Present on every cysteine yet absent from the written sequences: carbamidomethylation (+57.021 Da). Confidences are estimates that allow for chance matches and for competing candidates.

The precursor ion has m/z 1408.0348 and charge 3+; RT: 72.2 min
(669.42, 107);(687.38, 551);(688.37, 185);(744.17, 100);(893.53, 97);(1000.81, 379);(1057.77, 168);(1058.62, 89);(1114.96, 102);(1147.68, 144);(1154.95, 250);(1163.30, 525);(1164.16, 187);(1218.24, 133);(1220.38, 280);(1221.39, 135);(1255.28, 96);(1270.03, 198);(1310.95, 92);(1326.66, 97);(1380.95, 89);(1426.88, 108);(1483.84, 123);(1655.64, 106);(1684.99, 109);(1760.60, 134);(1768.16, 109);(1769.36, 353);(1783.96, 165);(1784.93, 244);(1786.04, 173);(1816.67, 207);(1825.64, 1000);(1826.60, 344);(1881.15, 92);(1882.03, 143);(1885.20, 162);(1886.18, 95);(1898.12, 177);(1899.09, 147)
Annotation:
687.38: y6
744.17: y13^2
893.53: y16^2 +SPD
1885.20: y17 +V
1057.77: y19^2 +ND
1114.96: y20^2 +N
1163.30: y21^2 +P
1220.38: y22^2 +N
1270.03: y23^2 +V
1655.64: y30^2
1684.99: b15
1783.96: b16 +V
1898.12: b17 +N
669.42: y6-H2O
1426.88: b13-NH3
1881.15: b17-NH3
1000.81: y9 or y18^2
688.37: y6+i
1886.18: y17+i
1899.09: b17+i
Best hit: LLSFLPQNNTEDAQIVNPNNDVSPDESLR[Deamidated]DVVPLDTNK
Posterior probability: 0.25
Also possible: LLSFLPQNNTEDAQIVNPNNDVSPDESLRDVVPLDTN[Deamidated]K (prob. 0.20); LLSFLPQNNTEDAQIVNPNN[Deamidated]DVSPDESLRDVVPLDTNK (prob. 0.15); LLSFLPQNNTEDAQIVNPN[Deamidated]NDVSPDESLRDVVPLDTNK (prob. 0.10)

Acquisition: Sample source (organism): Cutibacterium granulosum DSM 20700. Digest: trypsin. Measured on Orbitrap Fusion Lumos (CID). Fragment tolerance: 0.5 m/z.